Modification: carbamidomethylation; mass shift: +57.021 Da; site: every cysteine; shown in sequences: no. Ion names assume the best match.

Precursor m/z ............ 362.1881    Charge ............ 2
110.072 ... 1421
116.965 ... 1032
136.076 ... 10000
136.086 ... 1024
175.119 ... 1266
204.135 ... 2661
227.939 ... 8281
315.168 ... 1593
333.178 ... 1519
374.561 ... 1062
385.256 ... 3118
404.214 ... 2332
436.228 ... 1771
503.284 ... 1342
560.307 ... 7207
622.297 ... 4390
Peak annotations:
- 204.14: y2
- 333.18: y3
- 404.21: y4
- 503.28: y5
- 560.31: y6
- 315.17: y3-H2O
- 136.08: imm. Y
Putative IDs:
1. YGVAEGK - 99%
Modifications: none
Calculated mass: 722.3599 Da
Precursor error: +2.4 ppm
Intensity explained: 53%
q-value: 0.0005
Measured neutral mass: 722.362 Da

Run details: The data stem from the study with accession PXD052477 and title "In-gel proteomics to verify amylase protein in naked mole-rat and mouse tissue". Species listed for the study: Mus musculus and Heterocephalus glaber. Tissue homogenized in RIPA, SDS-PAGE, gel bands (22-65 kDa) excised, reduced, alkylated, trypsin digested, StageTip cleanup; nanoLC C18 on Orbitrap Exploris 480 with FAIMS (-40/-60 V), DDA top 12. For digestion, trypsin was used. Fragmentation by HCD; spectra measured on Orbitrap Exploris 480.